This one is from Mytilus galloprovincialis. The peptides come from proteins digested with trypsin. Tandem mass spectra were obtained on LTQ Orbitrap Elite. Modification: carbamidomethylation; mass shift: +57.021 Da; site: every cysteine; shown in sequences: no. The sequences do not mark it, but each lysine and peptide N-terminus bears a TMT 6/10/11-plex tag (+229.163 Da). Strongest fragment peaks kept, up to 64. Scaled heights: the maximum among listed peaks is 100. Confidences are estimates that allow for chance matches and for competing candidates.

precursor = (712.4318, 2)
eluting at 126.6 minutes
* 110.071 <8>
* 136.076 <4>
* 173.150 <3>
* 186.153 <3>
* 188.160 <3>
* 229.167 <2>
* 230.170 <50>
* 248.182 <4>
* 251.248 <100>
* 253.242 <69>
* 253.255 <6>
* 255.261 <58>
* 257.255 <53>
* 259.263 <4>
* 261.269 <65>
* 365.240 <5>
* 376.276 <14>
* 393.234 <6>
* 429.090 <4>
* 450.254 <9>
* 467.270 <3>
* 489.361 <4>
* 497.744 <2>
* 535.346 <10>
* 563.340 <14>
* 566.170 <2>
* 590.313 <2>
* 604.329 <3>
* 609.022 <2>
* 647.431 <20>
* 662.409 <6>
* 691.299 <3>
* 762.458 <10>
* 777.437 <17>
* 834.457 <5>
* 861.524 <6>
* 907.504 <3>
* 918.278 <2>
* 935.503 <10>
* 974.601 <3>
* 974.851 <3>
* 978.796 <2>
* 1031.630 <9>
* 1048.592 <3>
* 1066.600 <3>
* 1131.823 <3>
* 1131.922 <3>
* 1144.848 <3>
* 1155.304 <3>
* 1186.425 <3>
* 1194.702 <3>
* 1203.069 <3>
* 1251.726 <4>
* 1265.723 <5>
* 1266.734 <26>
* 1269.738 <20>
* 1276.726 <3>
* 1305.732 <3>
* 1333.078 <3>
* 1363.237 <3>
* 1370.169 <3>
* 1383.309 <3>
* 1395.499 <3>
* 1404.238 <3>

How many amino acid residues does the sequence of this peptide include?
Residues: 9.

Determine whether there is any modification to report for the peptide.
No modification to report.

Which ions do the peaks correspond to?
230.170 = whole tag, 647.431 = y4, 777.437 = b5, 376.276 = y1, 563.340 = b3, 935.503 = b7, 535.346 = a3, 762.458 = y5, 450.254 = b2, 1031.630 = y8, 662.409 = b4, 861.524 = y6, 393.234 = b1, 365.240 = a1, 834.457 = b6, 136.076 = Imm-Y, 489.361 = y2, 907.504 = a7, 974.601 = y7, 1048.592 = b8

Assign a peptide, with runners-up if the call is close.
YGLVDGTLK
Chance of being right: 0.99
Lower-ranked matches: -

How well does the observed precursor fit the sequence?
The expected m/z is 712.4317, making the error +0.2 ppm.

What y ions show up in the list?
y1, y2, y4, y5, y6, y7 and y8.